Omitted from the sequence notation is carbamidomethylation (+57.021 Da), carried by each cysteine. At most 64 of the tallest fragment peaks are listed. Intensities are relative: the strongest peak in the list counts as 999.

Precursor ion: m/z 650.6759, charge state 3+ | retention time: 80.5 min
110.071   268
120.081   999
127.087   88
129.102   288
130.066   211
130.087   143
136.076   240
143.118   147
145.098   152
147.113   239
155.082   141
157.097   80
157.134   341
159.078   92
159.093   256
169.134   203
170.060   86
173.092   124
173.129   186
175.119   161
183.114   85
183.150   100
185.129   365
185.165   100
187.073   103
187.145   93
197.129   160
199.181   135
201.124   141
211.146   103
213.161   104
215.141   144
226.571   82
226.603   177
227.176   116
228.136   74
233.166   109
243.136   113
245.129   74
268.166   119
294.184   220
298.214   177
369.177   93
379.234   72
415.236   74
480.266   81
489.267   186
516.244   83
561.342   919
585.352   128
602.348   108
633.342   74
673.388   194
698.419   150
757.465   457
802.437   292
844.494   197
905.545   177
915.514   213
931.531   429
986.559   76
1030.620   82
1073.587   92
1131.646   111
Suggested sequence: EGLSFIETSALEALNVEK (confident)
Precursor mass error: +3.3 ppm; Explained intensity: 29%; Cleavages seen: 9 of 17; Residues the ladder does not order: E1-G2, L3-T8, N15-E17
Peak labels: 120.081 [F immonium]; 129.102 [y1-H2O]; 130.066 [y2-NH3 2+]; 130.087 [y1-NH3]; 147.113 [y1]; 159.078 [a2]; 187.073 [b2]; 369.177 [b4-H2O]; 489.267 [y4]; 516.244 [b5-H2O]; 602.348 [y5]; 673.388 [y6]; 802.437 [y7]; 915.514 [y8]; 986.559 [y9]; 1073.587 [y10]

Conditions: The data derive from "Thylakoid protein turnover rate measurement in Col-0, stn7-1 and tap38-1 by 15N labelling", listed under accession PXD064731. Taxon: Arabidopsis thaliana. Sample conditions: strain: Col-0; genotype: wild type; treatment: 15N metabolic labelling. Digestion of the proteins employed trypsin. Instrument: Orbitrap Exploris 240, HCD.